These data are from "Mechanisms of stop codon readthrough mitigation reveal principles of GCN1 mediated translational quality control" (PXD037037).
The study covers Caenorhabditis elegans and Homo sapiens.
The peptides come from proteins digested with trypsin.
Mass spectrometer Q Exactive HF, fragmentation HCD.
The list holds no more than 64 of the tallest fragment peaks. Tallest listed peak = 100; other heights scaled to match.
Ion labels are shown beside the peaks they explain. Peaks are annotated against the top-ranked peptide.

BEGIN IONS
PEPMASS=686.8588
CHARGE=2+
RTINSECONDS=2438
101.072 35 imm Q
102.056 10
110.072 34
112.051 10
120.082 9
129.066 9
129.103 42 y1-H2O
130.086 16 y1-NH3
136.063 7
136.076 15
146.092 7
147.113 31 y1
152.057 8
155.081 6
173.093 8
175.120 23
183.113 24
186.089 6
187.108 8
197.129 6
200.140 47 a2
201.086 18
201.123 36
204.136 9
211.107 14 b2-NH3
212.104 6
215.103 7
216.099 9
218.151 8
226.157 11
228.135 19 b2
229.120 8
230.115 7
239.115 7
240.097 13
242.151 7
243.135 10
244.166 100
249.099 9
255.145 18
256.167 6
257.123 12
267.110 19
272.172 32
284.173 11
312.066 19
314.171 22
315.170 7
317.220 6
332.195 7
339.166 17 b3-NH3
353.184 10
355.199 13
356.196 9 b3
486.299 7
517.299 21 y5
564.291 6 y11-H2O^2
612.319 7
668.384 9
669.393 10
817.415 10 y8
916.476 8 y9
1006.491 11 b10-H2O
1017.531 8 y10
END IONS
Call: NIQTVDNAPATTK
Confidence in the match: 99%
PTMs: none; Chemical formula: C57H97N17O22; Theoretical neutral mass: 1371.6994 Da; Precursor mass error: +2.6 ppm; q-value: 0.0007; Protein match: Major facilitator superfamily (MFS) profile domain-containing protein (C06H5.6, G5EDA7); Species: Caenorhabditis elegans; Observed mass: 1371.703 Da